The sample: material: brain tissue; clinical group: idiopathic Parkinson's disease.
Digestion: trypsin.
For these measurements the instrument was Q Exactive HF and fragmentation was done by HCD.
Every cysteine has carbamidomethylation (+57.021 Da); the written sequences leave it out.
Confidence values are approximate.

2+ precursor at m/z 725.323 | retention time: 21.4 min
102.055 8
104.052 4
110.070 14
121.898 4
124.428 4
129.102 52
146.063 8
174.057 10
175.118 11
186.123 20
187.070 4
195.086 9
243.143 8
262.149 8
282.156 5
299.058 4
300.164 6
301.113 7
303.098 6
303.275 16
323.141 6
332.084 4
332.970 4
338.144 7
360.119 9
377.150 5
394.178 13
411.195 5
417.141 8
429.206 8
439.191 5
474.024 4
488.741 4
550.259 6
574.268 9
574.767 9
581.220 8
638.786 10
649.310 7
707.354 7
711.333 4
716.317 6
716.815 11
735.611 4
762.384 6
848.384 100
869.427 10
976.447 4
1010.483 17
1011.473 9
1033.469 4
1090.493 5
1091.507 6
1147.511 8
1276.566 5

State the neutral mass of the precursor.
1448.631 Da, from (m/z − 1.00728) × 2.

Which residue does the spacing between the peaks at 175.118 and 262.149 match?
Between the peaks lies a gap of 87.031, matching serine (S), for which the residue mass is 87.032.

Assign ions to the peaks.
102.06 -> immonium E, 104.05 -> immonium M, 146.06 -> a1, 174.06 -> b1, 175.12 -> y1, 243.14 -> int GGK, 262.15 -> y2, 300.16 -> int GGGK, 301.11 -> int EGGG, 303.10 -> b2, 360.12 -> b3, 417.14 -> b4, 488.74 -> y9^2, 550.26 -> y5, 574.27 -> y12^2, 574.77 -> y12^2 isotope, 638.79 -> y13^2, 716.32 -> p-H2O^2, 716.82 -> p-NH3^2, 848.38 -> y8, 1276.57 -> y13

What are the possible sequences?
1. [+42.0106]-MEGGGKPNSSSNSR (prob. 0.99)

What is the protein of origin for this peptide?
Potassium/sodium hyperpolarization-activated cyclic nucleotide-gated channel 1 (HCN1, O60741), residues 1 to 14.

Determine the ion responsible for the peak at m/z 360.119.
The ion b3 gives the peak at m/z 360.119; it corresponds to the first 3 residues (MEG), charge 1+.